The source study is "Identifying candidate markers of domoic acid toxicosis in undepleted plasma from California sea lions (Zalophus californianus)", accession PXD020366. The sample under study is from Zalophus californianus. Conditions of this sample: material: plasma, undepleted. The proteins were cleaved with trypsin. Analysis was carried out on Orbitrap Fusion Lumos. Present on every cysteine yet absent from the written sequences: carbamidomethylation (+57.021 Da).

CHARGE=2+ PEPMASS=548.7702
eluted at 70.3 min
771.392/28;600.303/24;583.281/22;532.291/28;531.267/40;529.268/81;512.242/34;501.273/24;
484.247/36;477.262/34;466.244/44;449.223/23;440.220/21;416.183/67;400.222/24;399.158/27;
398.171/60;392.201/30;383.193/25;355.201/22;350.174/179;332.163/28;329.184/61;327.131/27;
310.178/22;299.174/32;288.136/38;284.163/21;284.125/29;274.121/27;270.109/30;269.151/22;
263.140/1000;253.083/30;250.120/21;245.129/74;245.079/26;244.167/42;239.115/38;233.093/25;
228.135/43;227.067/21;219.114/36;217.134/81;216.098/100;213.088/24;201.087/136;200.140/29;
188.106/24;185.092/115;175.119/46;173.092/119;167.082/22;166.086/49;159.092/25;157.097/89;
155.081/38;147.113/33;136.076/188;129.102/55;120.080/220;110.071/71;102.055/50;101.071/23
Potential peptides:
  AETNIAFSPF (confidence 99%)
Formula: C51H73N11O16
Explained intensity: 68%
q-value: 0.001
Organism: Zalophus californianus
Measured neutral mass: 1095.526 Da
Specificity: one end was not made by the enzyme
Order not shown by the fragments: A1-E2, T3-N4
Explained peaks:
771.392/28 <unknown>;600.303/24 <b6>;583.281/22 <b6-NH3>;532.291/28 <unknown>;531.267/40 <unknown>;529.268/81 <b5>;512.242/34 <b5-NH3>;501.273/24 <a5>;
484.247/36 <unknown>;477.262/34 <unknown>;466.244/44 <unknown>;449.223/23 <unknown>;440.220/21 <unknown>;416.183/67 <b4>;400.222/24 <internal TNIA>;399.158/27 <b4-NH3>;
398.171/60 <b4-H2O>;392.201/30 <unknown>;383.193/25 <unknown>;355.201/22 <unknown>;350.174/179 <y3>;332.163/28 <y3-H2O>;329.184/61 <internal TNI>;327.131/27 <unknown>;
310.178/22 <unknown>;299.174/32 <internal NIA>;288.136/38 <unknown>;284.163/21 <unknown>;284.125/29 <b3-H2O>;274.121/27 <unknown>;270.109/30 <unknown>;269.151/22 <unknown>;
263.140/1000 <y2>;253.083/30 <unknown>;250.120/21 <unknown>;245.129/74 <y2-H2O>;245.079/26 <unknown>;244.167/42 <unknown>;239.115/38 <unknown>;233.093/25 <unknown>;
228.135/43 <internal NI>;227.067/21 <unknown>;219.114/36 <internal AF>;217.134/81 <unknown>;216.098/100 <internal TN>;213.088/24 <unknown>;201.087/136 <b2>;200.140/29 <internal NI-CO>;
188.106/24 <internal TN-CO>;185.092/115 <internal SP>;175.119/46 <unknown>;173.092/119 <a2>;167.082/22 <internal SP-H2O>;166.086/49 <y1>;159.092/25 <unknown>;157.097/89 <internal SP-CO>;
155.081/38 <unknown>;147.113/33 <unknown>;136.076/188 <unknown>;129.102/55 <unknown>;120.080/220 <immonium F>;110.071/71 <unknown>;102.055/50 <immonium E>;101.071/23 <unknown>